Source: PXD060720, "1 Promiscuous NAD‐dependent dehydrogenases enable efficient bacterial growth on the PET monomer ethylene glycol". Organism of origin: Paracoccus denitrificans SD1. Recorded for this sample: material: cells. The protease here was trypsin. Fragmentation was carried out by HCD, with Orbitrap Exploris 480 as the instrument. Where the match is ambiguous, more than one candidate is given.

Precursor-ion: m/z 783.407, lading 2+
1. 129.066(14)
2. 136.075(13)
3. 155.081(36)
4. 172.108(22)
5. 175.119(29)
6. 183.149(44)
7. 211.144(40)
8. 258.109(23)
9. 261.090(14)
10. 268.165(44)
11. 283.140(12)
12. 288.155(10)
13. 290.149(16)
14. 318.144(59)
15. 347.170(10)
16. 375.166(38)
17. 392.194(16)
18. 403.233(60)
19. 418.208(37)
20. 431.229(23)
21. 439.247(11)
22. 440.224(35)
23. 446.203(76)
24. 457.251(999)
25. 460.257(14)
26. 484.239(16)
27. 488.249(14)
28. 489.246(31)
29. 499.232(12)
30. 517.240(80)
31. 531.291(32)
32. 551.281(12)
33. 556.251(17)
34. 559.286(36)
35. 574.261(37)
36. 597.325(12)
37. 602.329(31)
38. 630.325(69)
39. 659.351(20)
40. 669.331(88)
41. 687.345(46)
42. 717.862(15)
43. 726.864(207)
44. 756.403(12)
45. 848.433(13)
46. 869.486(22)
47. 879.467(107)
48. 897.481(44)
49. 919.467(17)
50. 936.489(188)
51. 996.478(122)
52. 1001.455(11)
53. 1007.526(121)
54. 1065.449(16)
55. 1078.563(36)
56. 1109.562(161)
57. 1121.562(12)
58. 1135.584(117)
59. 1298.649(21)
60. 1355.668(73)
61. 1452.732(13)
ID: IPGYGAAGPLPDPGQR
Conf.: confident, 99%
Alternatives: none found
Elemental formula: C70H108N20O21 | Matched intensity: 86% | Bond coverage: 11 of 15 | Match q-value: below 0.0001 | Protein's organism: Paracoccus denitrificans
Peaks accounted for: 129.066 internal GA; 136.075 Imm-Y; 155.081 internal PG; 175.119 y1; 183.149 a2; 211.144 b2; 268.165 b3; 283.140 internal PGQ; 318.144 internal PGY; 375.166 internal PGYG; 403.233 a4; 431.229 b4; 440.224 y4-NH3; 446.203 internal PGYGA; 457.251 y4; 460.257 a5; 488.249 b5; 517.240 internal PGYGAA; 531.291 a6; 559.286 b6; 602.329 a7; 630.325 b7; 659.351 a8; 669.331 y6; 687.345 b8; 717.862 y15-H2O++; 726.864 y15++; 869.486 a10; 879.467 y8; 897.481 b10; 919.467 y9-NH3; 936.489 y9; 1007.526 y10; 1078.563 y11; 1109.562 b12; 1135.584 y12; 1298.649 y13; 1355.668 y14; 1452.732 y15